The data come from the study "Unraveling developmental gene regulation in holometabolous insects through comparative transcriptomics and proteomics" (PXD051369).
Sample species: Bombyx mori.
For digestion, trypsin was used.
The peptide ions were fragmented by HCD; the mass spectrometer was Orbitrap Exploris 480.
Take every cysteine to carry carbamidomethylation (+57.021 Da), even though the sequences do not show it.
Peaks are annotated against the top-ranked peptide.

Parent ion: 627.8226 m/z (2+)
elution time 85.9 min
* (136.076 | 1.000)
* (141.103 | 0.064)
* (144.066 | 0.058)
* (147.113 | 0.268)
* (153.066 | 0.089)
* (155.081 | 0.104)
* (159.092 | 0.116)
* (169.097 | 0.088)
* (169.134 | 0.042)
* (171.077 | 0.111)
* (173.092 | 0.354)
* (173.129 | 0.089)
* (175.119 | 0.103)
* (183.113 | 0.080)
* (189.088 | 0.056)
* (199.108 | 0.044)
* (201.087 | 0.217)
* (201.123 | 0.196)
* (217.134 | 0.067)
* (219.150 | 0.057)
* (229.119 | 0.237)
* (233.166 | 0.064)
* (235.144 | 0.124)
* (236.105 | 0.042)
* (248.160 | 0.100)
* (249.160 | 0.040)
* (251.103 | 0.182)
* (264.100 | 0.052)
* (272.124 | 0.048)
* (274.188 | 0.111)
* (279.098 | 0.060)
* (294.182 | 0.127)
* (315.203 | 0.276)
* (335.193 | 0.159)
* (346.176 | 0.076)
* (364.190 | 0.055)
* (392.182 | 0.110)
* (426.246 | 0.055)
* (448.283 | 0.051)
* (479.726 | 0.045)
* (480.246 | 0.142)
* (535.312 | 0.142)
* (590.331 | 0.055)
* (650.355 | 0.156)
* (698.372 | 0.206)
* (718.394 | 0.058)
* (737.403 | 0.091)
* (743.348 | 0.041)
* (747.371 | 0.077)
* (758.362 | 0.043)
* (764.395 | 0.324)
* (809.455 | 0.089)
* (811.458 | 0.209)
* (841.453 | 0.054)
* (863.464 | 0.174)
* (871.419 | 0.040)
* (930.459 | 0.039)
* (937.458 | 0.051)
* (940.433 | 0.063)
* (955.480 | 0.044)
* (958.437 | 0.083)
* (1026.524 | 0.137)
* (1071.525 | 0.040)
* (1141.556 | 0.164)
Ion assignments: 147.113 [y1], 294.182 [y2], 480.246 [y4], 650.355 [y6], 764.395 [y7], 863.464 [y8], 1026.524 [y9], 1141.556 [y10], 229.119 [b2], 392.182 [b3], 747.371 [y7-NH3], 201.123 [a2], 364.190 [a3], 251.103 [internal-DY-CO], 279.098 [internal-DY], 136.076 [Y immonium]
Assignment: IDYVNGLGEFK (confidence 99%)
Elemental formula: C58H87N13O18 | Theoretical neutral mass: 1253.6292 Da | Bond coverage: 8 of 10 | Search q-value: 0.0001 | Observed mass: 1253.631 Da | Order not fixed by the main ion series: G6-L7, G8-E9
Likely also present: AEAM[+15.9949]RPAQSILYSLSTK/3 at m/z 627.99, with 201.087 [b2], 248.160 [y2], 272.124 [b3], 335.193 [y3], 535.312 [y5], 698.372 [y6], 743.348 [b7], 811.458 [y7], 958.437 [b9], 1071.525 [b10]